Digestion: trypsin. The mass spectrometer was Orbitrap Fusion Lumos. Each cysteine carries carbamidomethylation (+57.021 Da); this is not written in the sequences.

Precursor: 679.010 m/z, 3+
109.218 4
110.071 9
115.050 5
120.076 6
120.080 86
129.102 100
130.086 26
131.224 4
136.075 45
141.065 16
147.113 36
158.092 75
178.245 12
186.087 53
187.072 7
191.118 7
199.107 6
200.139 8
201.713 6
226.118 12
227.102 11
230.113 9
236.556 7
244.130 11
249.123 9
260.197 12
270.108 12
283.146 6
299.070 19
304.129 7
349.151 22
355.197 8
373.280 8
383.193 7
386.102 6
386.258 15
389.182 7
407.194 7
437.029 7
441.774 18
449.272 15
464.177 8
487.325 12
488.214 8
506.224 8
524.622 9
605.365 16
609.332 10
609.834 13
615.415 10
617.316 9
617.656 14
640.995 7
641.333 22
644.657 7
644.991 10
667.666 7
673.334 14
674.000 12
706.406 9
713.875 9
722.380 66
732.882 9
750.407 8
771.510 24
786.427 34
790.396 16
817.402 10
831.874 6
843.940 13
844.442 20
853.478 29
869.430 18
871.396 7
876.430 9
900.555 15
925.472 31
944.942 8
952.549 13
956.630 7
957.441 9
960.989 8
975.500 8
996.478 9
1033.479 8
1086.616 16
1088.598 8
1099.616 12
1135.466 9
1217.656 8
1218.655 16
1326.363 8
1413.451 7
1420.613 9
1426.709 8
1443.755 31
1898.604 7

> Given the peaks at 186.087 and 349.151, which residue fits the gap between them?
The gap comes to 163.064. The residue that fits is tyrosine (Y), residue mass 163.063.

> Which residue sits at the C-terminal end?
Lysine (K).

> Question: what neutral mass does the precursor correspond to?
By the relation M = (m/z − 1.00728) × 3, M is 2034.008 Da.

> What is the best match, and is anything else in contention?
NAYDKPEMGEEGVKNLLK, probability 0.99

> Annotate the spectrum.
y1 (147.113); y2 (260.197); y3 (373.280); y4 (487.325); y5 (615.415); y7 (771.510); y7^2+ (386.258); y8 (900.555); y10 (1086.616); y11 (1217.656); y11^2+ (609.332); y13 (1443.755); y13^2+ (722.380); y14^2+ (786.427); y15^2+ (843.940); y16^2+ (925.472); y16^3+ (617.316); y17^2+ (960.989); y17^3+ (640.995); b2 (186.087); b3 (349.151); b4 (464.177); b10 (1135.466); b13 (1420.613); b15^2+ (831.874); y1-H2O (129.102); y1-NH3 (130.086); y8-H2O^2+ (441.774); a2 (158.092); precursor-NH3^3+ (673.334); int(GE) (187.072); int(PE-CO) (199.107); int(PE) (227.102); int(DK) (244.130); int(KPE) (355.197); int(YDK) (407.194); immonium Y (136.075); y11^2+ iso1 (609.834); y16^3+ iso1 (617.656); y15^2+ iso1 (844.442)